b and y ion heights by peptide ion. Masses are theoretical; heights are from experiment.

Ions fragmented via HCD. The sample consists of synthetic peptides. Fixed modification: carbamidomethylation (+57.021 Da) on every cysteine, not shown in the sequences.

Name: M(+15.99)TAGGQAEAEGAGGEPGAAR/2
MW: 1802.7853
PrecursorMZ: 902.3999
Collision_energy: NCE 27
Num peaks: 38
175.12 8 y1
246.16 9 y2
249.09 42 b2
317.19 4 y3
320.13 14 b3
374.21 3 y4
377.15 7 b4
434.17 5 b5
471.27 100 y5
486.23 2 y11(2+)
562.23 15 b6
600.31 8 y6
633.27 13 b7
657.33 15 y7
714.35 50 y8
742.84 3 y17(2+)
762.31 15 b8
778.36 11 y18(2+)
785.39 15 y9
828.88 2 y19(2+)
833.35 8 b9
842.41 73 y10
962.39 12 b10
971.45 45 y11
1019.41 3 b11
1042.49 67 y12
1090.45 9 b12
1147.47 2 b13
1171.53 54 y13
1204.49 2 b14
1242.57 61 y14
1333.53 12 b15
1370.63 12 y15
1427.65 17 y16
1484.67 41 y17
1555.71 14 y18
1558.64 1 b18
1656.76 1 y19

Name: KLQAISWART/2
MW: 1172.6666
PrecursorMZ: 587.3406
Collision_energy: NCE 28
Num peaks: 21
120.07 5 y1
242.19 39 b2
276.17 6 y2
310.66 1 y5(2+)
347.20 15 y3
367.20 1 y6(2+)
370.24 29 b3
441.28 19 b4
466.75 8 y8(2+)
523.29 4 y9(2+)
527.81 31 b9(2+)
533.28 20 y4
554.37 30 b5
620.32 89 y5
641.40 5 b6
733.40 45 y6
804.44 71 y7
827.48 2 b7
898.51 2 b8
932.49 100 y8
1045.58 57 y9

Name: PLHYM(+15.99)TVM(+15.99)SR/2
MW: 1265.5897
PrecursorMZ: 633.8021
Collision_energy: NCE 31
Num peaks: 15
175.12 2 y1
211.14 2 b2
262.15 2 y2
348.20 23 b3
409.19 2 y3
460.20 2 y7(2+)
508.25 2 y4
511.27 2 b4
528.73 100 y8(2+)
585.28 13 y9(2+)
609.30 8 y5
658.30 2 b5
756.34 10 y6
919.40 29 y7
1056.46 7 y8

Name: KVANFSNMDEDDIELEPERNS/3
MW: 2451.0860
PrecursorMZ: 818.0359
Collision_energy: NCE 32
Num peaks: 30
106.05 1 y1
220.09 1 y2
228.17 2 b2
253.12 1 y4(2+)
299.21 4 b3
301.65 14 y5(2+)
366.17 2 y6(2+)
376.19 9 y3
413.25 3 b4
504.23 2 b9(2+)
505.24 4 y4
560.32 6 b5
568.76 2 b10(2+)
602.29 100 y5
626.27 2 b11(2+)
647.35 4 b6
683.78 7 b12(2+)
731.33 32 y6
761.39 6 b7
844.42 28 y7
892.43 6 b8
973.46 24 y8
1007.46 6 b9
1086.54 2 y9
1136.50 2 b10
1201.57 1 y10
1251.53 2 b11
1316.60 1 y11
1366.56 11 b12
1479.64 1 b13

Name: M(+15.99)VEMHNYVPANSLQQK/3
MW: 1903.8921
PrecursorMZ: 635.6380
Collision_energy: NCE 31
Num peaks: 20
147.11 5 y1
247.11 6 b2
275.17 2 y2
376.15 3 b3
379.65 24 b6(2+)
403.23 5 y3
443.24 36 y8(2+)
461.18 23 b7(2+)
492.78 1 y9(2+)
516.31 3 y4
559.24 1 b9(2+)
603.35 7 y5
644.25 3 b5
717.39 17 y6
758.30 18 b6
788.43 13 y7
885.48 100 y8
921.36 39 b7
984.55 1 y9
1020.43 13 b8

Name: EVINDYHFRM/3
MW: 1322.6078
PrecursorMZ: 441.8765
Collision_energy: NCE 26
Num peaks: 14
150.06 4 y1
229.12 4 b2
295.65 4 y4(2+)
306.16 3 y2
377.18 10 y5(2+)
434.69 17 y6(2+)
453.23 7 y3
491.71 100 y7(2+)
548.26 70 y8(2+)
590.29 10 y4
597.79 2 y9(2+)
753.35 6 y5
868.38 6 y6
982.42 4 y7

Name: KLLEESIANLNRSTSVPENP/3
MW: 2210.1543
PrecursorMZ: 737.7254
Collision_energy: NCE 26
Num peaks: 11
116.07 40 y1
230.11 17 y2
359.16 4 y3
456.21 39 y4
700.39 12 b6
785.43 9 b14(2+)
813.47 5 b7
828.95 20 b15(2+)
878.48 100 b16(2+)
991.53 34 b18(2+)
1048.55 27 b19(2+)

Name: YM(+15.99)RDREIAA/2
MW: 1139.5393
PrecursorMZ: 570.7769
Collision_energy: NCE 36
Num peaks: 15
161.09 94 y2
274.18 3 y3
311.11 6 b2
337.68 44 y6(2+)
369.67 13 b5(2+)
403.22 19 y4
415.73 50 y7(2+)
434.19 25 b6(2+)
489.25 6 y8(2+)
490.73 11 b7(2+)
526.25 11 b8(2+)
559.32 100 y5
582.23 13 b4
674.35 67 y6
977.48 12 y8

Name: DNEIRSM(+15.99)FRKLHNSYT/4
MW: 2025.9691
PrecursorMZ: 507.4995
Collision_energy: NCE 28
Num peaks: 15
120.07 100 y1
230.08 16 b2
283.13 6 y2
314.66 1 b5(2+)
359.12 6 b3
467.23 2 y11(3+)
515.26 5 b12(3+)
519.26 6 y12(3+)
553.28 4 b13(3+)
556.96 25 y13(3+)
582.29 36 b14(3+)
599.97 71 y14(3+)
628.30 5 b5
636.64 93 b15(3+)
637.99 16 y15(3+)

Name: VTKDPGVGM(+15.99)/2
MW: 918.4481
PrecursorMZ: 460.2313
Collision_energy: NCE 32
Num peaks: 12
166.05 88 y1
201.12 21 b2
223.07 99 y2
322.14 5 y3
444.25 31 b4
476.22 100 y5
591.24 19 y6
598.32 37 b6
697.39 26 b7
719.34 63 y7
754.41 14 b8
820.39 56 y8

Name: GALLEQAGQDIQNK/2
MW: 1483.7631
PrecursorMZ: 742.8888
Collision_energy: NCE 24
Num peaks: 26
147.11 6 y1
242.15 69 b3
261.16 27 y2
355.23 27 b4
389.21 31 y3
484.28 29 b5
501.25 2 y9(2+)
502.30 14 y4
565.78 8 y10(2+)
612.34 17 b6
617.33 23 y5
622.32 24 y11(2+)
678.86 13 y12(2+)
683.37 33 b7
740.39 5 b8
745.38 15 y6
802.41 100 y7
868.45 6 b9
873.44 76 y8
983.48 16 b10
1001.50 63 y9
1096.56 20 b11
1130.54 83 y10
1224.62 10 b12
1243.63 17 y11
1338.66 4 b13

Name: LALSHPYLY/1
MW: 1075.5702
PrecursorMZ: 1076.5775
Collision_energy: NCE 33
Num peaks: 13
182.08 31 y1
185.13 10 b2
295.17 20 y2
298.21 6 b3
385.24 13 b4
522.30 100 b5
555.28 50 y4
619.36 19 b6
692.34 14 y5
779.37 7 y6
782.42 32 b7
892.46 6 y7
895.50 28 b8

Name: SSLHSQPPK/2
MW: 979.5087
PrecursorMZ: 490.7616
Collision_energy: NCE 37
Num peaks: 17
147.11 33 y1
175.07 9 b2
244.17 45 y2
320.66 2 b6(2+)
341.22 100 y3
347.19 34 y6(2+)
369.18 2 b7(2+)
403.73 4 y7(2+)
425.21 15 b4
447.25 2 y8(2+)
469.28 1 y4
512.25 10 b5
556.31 20 y5
640.30 24 b6
693.37 20 y6
737.36 4 b7
806.45 2 y7

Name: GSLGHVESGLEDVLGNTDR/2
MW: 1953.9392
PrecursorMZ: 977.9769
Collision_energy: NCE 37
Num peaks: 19
175.12 86 y1
258.14 4 b3
290.15 5 y2
315.17 7 b4
391.19 8 y3
452.23 90 b5
551.29 44 b6
562.26 31 y5
675.34 25 y6
680.34 14 b7
774.41 79 y7
889.44 23 y8
1018.48 24 y9
1131.56 7 y10
1181.54 6 b12
1188.59 42 y11
1275.62 87 y12
1404.66 100 y13
1503.73 70 y14